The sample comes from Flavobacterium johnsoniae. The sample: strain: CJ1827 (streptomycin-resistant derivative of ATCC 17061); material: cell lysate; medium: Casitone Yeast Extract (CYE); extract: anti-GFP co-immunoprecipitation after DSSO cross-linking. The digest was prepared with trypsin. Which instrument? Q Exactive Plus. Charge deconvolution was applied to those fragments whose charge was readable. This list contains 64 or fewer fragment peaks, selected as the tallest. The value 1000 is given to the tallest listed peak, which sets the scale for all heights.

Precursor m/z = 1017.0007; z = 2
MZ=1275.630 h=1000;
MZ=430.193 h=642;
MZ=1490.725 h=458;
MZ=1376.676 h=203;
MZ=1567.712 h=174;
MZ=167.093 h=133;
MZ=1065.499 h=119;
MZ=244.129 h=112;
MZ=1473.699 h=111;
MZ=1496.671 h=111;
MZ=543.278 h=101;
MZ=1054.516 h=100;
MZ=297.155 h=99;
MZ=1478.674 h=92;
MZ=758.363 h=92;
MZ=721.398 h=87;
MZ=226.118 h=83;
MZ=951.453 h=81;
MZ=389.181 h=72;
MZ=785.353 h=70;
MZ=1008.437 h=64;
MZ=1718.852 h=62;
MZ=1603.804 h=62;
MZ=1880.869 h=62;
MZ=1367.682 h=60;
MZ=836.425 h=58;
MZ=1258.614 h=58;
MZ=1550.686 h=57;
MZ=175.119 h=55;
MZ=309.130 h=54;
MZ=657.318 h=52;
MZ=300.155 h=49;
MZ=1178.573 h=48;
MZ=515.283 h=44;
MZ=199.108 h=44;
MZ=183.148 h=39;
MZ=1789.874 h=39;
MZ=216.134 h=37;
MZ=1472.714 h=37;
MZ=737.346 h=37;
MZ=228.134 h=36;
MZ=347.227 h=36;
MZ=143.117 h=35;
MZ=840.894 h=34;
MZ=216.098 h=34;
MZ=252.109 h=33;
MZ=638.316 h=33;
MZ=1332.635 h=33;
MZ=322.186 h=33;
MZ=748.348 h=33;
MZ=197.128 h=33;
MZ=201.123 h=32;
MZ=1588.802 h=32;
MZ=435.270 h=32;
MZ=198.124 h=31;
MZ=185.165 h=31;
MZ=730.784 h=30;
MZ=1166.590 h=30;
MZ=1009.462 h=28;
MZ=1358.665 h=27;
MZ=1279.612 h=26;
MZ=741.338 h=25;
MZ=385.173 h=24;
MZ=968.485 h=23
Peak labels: 175.119 y1, 322.186 y2, 435.270 y3, 721.398 y6, 836.425 y7, 951.453 y8, 1065.499 y9, 1178.573 y10, 1275.630 y11, 638.316 y11^2, 1376.676 y12, 1490.725 y13, 1603.804 y14, 1718.852 y15, 1789.874 y16, 244.129 b2, 430.193 b4, 543.278 b5, 657.318 b6, 758.363 b7, 1258.614 y11-NH3, 1358.665 y12-H2O, 1472.714 y13-H2O, 1473.699 y13-NH3, 737.346 y13-NH3^2, 226.118 b2-H2O, 297.155 b3-H2O, 741.338 b7-NH3, 216.134 a2, 515.283 a5, 199.108 int. TP, 216.098 int. NT, 228.134 int. IN, 300.155 int. ADI
Suggested sequence: [Carbamidomethyl]-VSADINTPLNDDNTALFR - 70%
Measured neutral mass: 2031.987 Da